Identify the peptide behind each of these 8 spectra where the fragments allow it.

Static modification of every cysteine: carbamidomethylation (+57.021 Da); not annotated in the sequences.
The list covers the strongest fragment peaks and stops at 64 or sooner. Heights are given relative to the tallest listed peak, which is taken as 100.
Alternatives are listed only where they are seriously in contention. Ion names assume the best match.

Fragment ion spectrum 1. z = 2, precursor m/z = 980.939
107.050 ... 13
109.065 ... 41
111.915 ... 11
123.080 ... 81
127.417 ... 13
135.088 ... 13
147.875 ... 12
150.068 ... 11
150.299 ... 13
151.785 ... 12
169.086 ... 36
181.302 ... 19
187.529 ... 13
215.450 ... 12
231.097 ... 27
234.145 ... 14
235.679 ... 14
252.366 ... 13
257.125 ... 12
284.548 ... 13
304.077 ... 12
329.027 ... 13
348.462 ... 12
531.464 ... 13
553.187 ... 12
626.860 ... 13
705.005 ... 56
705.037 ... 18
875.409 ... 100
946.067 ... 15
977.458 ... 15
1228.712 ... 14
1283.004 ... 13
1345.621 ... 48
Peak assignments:
mz,ion
231.097,b2
234.145,y2
875.409,y8
1345.621,y13
Match: TEEQQGPNTTPNEETASK
Estimated confidence: about even

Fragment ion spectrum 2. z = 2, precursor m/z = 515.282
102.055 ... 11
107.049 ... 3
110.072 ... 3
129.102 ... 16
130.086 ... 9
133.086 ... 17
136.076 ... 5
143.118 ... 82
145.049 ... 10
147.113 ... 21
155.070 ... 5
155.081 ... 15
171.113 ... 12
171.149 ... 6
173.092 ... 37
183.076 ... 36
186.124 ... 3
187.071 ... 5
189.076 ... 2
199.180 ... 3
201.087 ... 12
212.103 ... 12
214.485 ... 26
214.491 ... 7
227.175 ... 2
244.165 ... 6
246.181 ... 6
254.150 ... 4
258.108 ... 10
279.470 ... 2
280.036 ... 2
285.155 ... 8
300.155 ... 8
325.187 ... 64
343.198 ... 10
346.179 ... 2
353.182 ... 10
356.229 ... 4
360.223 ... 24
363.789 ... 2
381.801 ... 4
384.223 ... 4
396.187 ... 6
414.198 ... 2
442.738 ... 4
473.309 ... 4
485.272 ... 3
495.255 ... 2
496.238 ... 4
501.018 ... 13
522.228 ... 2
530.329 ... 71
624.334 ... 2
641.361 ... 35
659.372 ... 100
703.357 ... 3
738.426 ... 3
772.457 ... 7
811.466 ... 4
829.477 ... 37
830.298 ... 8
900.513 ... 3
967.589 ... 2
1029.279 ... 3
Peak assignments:
mz,ion
102.055,a1
129.102,y1-H2O
130.086,y1-NH3
143.118,int. GI-CO
147.113,y1
171.113,int. GI
173.092,a2
183.076,b2-H2O
187.071,int. EG
201.087,b2
246.181,y2
258.108,b3
285.155,int. GIN
300.155,int. GIE
343.198,y3-NH3
353.182,b4-H2O
360.223,y3
384.223,int. GINV
414.198,int. EGIN
473.309,y4
530.329,y5
641.361,y6-H2O
659.372,y6
772.457,y7
811.466,y8-H2O
829.477,y8
900.513,y9
Match: EAGIEGINVK
Estimated confidence: almost certain
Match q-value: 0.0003

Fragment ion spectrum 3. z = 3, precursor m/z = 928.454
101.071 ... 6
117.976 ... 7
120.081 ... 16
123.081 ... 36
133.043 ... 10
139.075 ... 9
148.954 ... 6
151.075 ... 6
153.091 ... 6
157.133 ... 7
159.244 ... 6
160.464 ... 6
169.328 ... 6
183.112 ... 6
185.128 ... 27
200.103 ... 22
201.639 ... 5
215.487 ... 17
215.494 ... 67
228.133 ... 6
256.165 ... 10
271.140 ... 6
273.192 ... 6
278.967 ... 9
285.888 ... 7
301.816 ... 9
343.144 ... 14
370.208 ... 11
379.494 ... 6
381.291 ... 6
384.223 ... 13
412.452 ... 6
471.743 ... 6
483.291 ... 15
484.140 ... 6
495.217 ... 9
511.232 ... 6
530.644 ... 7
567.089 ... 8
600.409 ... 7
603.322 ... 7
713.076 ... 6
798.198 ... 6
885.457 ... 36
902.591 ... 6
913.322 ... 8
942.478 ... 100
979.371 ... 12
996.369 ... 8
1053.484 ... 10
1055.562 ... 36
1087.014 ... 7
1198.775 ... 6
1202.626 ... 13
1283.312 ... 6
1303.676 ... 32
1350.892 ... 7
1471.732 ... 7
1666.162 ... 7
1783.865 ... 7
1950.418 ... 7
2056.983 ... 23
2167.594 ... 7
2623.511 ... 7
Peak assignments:
mz,ion
101.071,Q immonium
120.081,F immonium
133.043,C(cam) immonium
157.133,a2
185.128,b2
200.103,int. AQ
228.133,int. QV
256.165,b3
271.140,int. AAQ
370.208,int. AAQV
384.223,b4
471.743,y10^2+
483.291,b5
495.217,int. PDNPA
603.322,y5
885.457,y9
942.478,y10
1053.484,b10
1055.562,y11
1202.626,y12
1303.676,y13
2056.983,y20
Match: IAAQVEDPDNPACVTFIGPGGAGHYVK
Estimated confidence: highly likely
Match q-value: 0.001

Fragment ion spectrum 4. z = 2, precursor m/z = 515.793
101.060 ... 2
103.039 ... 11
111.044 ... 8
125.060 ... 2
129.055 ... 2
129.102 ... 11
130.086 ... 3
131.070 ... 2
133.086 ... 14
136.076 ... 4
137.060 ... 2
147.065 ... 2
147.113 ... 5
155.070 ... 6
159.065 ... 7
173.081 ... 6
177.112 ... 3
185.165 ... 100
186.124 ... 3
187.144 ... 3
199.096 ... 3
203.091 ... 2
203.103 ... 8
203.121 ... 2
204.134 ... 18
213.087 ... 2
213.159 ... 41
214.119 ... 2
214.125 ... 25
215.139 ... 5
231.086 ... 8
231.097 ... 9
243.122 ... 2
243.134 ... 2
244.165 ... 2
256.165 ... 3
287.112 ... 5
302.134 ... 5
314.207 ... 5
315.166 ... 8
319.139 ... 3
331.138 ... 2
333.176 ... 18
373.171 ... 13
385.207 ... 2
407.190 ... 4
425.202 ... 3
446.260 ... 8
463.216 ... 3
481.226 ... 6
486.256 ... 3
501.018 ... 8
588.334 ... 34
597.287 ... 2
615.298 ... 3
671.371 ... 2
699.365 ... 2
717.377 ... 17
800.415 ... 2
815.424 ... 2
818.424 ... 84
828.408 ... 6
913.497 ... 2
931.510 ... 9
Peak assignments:
mz,ion
129.102,y1-H2O
130.086,y1-NH3
147.113,y1
185.165,a2
186.124,y2-H2O
187.144,int. LT-CO
203.103,int. TE-CO
204.134,y2
213.087,int. TE-H2O
213.159,b2
215.139,int. LT
231.097,int. TE
243.134,int. IE
256.165,int. AAI
302.134,int. TEA
314.207,b3
315.166,y3-H2O
333.176,y3
373.171,int. TEAA
385.207,int. EAAI
446.260,y4
588.334,y6
699.365,y7-H2O
717.377,y7
800.415,y8-H2O
818.424,y8
913.497,y9-H2O
931.510,y9
Match: VLTEAAIEGK
Estimated confidence: almost certain
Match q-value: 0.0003

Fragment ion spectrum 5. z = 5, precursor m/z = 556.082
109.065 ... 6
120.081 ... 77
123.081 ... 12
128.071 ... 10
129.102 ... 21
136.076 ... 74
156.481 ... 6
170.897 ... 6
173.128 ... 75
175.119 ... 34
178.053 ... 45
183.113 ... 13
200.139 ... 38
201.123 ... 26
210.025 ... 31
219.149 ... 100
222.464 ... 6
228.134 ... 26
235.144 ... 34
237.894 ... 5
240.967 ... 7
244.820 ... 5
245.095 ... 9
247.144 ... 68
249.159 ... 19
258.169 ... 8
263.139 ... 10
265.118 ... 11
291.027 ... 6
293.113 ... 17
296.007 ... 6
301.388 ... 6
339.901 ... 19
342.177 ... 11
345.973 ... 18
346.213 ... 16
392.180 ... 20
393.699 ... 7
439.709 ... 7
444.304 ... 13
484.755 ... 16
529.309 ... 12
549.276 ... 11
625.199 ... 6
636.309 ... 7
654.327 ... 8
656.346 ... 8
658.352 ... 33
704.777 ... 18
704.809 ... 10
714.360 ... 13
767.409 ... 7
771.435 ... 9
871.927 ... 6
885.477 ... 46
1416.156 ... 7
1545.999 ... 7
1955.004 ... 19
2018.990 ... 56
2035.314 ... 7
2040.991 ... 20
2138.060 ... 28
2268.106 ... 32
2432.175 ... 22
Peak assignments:
mz,ion
120.081,F immonium
136.076,Y immonium
175.119,y1
219.149,a2
247.144,b2
346.213,b3
392.180,int. VYE
444.304,y3
484.755,y8^2+
549.276,y9^2+
2268.106,y20
Match: VFVYEVSGLRQTDANENSAHDIRR
Estimated confidence: highly likely
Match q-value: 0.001

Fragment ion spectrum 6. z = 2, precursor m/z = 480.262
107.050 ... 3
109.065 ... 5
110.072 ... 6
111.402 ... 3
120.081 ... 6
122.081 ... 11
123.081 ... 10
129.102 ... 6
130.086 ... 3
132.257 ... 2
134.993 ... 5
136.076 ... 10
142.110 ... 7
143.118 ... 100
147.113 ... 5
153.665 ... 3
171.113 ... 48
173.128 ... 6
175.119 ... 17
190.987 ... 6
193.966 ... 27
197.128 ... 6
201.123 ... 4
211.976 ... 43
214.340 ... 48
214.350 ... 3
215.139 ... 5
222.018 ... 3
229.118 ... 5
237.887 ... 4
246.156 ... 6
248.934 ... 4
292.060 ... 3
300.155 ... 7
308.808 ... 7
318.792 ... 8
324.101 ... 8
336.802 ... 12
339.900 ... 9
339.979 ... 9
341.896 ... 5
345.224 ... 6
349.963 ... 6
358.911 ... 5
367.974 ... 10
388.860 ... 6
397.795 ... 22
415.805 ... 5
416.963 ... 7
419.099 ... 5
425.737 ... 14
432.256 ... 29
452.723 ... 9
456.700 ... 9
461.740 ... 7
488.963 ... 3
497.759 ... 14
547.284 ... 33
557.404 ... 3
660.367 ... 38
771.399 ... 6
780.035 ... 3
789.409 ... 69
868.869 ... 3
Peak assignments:
mz,ion
143.118,a2
171.113,b2
175.119,y1
201.123,int. VE-CO
229.118,int. VE
246.156,y2
300.155,b3
345.224,y3
432.256,y4
547.284,y5
660.367,y6
771.399,y7-H2O
789.409,y7
Match: AVELDSVAR
Estimated confidence: almost certain
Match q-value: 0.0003

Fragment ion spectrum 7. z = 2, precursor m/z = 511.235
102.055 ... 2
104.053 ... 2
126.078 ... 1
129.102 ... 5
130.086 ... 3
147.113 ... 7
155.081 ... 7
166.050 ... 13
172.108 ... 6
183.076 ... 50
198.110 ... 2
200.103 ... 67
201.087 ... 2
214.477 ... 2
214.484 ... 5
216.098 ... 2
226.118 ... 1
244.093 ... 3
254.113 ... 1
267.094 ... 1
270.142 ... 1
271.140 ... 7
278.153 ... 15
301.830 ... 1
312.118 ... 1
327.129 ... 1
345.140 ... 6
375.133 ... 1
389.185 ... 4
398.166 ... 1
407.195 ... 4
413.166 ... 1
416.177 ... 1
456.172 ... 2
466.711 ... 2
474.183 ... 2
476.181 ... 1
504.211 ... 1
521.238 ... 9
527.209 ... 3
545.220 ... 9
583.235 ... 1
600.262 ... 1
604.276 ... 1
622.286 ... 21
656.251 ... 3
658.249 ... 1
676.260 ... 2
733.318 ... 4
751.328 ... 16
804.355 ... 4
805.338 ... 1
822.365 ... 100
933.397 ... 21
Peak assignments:
mz,ion
102.055,E immonium
104.053,M immonium
129.102,y1-H2O
130.086,y1-NH3
147.113,y1
172.108,a2
183.076,b2-NH3
200.103,b2
201.087,int. AE
216.098,int. TN
244.093,int. NE
254.113,b3-NH3
271.140,b3
278.153,y2
327.129,int. ETN-H2O
345.140,int. ETN
375.133,int. NEM
389.185,y3-H2O
407.195,y3
416.177,int. AETN
466.711,y8-H2O^2+
474.183,int. ETNE
476.181,int. TNEM
504.211,y4-NH3
521.238,y4
604.276,y5-H2O
622.286,y5
733.318,y6-H2O
751.328,y6
804.355,y7-H2O
805.338,y7-NH3
822.365,y7
933.397,y8-NH3
Match: AQAETNEMK
Estimated confidence: almost certain
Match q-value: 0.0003

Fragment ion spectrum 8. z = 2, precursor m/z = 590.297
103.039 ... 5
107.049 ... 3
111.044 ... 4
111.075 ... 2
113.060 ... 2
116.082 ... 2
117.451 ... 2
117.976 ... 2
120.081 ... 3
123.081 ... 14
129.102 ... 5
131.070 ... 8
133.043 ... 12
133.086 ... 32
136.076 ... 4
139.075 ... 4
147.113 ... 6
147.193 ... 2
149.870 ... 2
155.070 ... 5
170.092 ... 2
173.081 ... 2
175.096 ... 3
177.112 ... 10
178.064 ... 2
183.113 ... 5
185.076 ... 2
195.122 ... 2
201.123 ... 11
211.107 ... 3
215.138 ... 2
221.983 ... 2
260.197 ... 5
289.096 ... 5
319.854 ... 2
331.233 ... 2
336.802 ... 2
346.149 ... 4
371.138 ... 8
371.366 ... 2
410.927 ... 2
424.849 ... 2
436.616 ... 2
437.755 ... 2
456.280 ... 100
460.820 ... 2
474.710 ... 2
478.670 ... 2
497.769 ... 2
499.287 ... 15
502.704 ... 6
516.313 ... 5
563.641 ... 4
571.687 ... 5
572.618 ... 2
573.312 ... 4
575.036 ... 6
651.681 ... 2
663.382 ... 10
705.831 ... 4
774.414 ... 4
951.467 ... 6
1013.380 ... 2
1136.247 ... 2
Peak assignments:
mz,ion
120.081,F immonium
129.102,y1-H2O
133.043,C(cam) immonium
147.113,y1
201.123,a2
211.107,b2-H2O
260.197,y2
331.233,y3
371.138,b3-H2O
499.287,y5-NH3
516.313,y5
663.382,y6
774.414,y7-NH3
951.467,y8
Match: EVCQFANALK
Estimated confidence: almost certain
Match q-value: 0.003

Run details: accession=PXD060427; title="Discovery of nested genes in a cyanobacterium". Origin (species): Synechocystis sp. PCC 6803. Proteins were cut into peptides with trypsin. Instrument of acquisition: Q Exactive HF. Where isotope peaks gave a fragment's charge, it was converted to its singly charged m/z.